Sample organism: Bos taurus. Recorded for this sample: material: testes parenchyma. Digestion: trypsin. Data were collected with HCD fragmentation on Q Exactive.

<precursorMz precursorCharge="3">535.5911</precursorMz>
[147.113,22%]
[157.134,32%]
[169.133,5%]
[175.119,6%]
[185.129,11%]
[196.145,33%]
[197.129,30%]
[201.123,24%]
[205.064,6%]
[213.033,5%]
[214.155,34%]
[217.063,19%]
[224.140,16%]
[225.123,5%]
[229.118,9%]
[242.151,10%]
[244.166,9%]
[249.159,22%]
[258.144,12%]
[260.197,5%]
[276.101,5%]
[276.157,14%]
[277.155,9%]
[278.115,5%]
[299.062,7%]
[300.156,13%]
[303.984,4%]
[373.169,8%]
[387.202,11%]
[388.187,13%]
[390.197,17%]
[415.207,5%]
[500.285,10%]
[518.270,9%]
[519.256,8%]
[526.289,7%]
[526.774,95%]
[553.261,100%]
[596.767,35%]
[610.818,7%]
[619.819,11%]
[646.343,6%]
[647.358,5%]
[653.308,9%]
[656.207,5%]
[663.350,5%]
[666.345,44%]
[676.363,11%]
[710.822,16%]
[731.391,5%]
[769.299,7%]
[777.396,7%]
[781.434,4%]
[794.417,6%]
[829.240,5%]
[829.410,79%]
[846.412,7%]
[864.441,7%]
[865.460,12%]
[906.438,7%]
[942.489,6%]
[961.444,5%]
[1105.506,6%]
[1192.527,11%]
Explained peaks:
596.767 y11(2+)
157.134 a2
147.113 y1
710.822 y13(2+)
300.156 b3
258.144 internal ISG
1192.527 y11
185.129 b2
653.308 y12(2+)
244.166 y2
846.412 y7
1105.506 y10
731.391 y6
961.444 y8
Putative peptide: ALDISGSDDEMARPK
Estimated probability: 0.99
Next best: none close
Modifications: none; Molecular formula: C65H109N19O26S; Calculated monoisotopic mass: 1603.7512 Da; Explained intensity: 20%; Bonds covered: 9 of 14; Protein: Acylamino-acid-releasing enzyme (APEH, P80227); Taxon: Bos taurus; Measured neutral mass: 1603.751 Da; Order not shown by the fragments: A1-L2, G6-S7, E10-R13